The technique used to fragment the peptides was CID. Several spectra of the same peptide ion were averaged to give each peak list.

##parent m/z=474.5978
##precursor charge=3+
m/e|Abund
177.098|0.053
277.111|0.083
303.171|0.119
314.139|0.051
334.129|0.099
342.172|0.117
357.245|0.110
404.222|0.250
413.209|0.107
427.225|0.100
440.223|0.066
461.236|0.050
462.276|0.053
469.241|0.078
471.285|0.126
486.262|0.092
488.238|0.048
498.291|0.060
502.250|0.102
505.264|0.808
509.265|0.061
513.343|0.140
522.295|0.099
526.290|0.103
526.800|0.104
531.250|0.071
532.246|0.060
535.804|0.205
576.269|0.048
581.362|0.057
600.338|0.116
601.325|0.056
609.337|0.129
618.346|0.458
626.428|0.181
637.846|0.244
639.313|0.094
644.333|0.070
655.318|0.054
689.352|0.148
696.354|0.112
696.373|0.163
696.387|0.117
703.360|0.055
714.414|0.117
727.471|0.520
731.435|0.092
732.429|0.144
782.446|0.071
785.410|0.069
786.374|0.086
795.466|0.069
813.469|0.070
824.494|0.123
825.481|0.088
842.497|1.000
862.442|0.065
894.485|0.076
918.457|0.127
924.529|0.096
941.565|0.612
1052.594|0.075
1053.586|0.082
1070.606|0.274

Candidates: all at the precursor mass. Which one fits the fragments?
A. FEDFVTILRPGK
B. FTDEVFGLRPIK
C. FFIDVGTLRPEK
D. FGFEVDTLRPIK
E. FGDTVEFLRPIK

Candidate D: FGFEVDTLRPIK. b and y ion matches: 2 for A, 4 for B, 1 for C, 11 for D and 5 for E.

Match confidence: 0.99
Fragment annotation: 177.098 (a2); 277.111 (internal FE); 334.129 (internal GFE); 357.245 (y3); 462.276 (y8-H2O 2+); 471.285 (y8 2+); 486.262 (internal DTLR); 513.343 (y4); 526.800 (y9-H2O 2+); 535.804 (y9 2+); 600.338 (y10-H2O 2+); 609.337 (y10 2+); 626.428 (y5); 637.846 (y11 2+); 727.471 (y6); 824.494 (y7-H2O); 842.497 (y7); 924.529 (y8-NH3); 941.565 (y8); 1052.594 (y9-H2O); 1053.586 (y9-NH3); 1070.606 (y9)